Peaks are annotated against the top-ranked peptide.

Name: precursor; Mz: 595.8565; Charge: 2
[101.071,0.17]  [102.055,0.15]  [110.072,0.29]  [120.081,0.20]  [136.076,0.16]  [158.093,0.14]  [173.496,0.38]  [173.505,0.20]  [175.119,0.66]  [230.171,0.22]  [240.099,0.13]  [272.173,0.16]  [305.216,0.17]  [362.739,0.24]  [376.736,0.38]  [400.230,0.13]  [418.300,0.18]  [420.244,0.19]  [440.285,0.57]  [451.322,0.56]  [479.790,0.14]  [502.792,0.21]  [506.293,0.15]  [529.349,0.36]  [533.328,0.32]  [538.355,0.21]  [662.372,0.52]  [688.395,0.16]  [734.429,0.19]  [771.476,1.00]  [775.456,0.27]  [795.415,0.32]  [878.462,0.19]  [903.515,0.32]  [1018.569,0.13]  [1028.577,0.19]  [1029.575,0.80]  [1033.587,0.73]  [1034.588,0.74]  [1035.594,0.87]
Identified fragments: 101.07: Q immonium | 102.06: E immonium | 158.09: y1-NH3 | 175.12: y1 | 305.22: whole tag | 420.24: b1 | 529.35: y4 | 533.33: b2 | 662.37: b3 | 771.48: y6 | 775.46: b4 | 903.52: b5
Proposed sequence: [+304.2071]-DIELQIR, very strong
Formula: C46[13C]7H92N12[15N]2O16
Error: -0.6 ppm
Bond coverage: 6 of 6
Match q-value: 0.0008
From protein: Dynamin-1-like protein (Dnm1l, Q8K1M6)
Location: 161-167
Species: Mus musculus
Neutral mass: 1189.698 Da

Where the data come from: Source species: Mus musculus. Proteins were subjected to digestion with trypsin. Fragmentation by HCD; spectra measured on Orbitrap Fusion.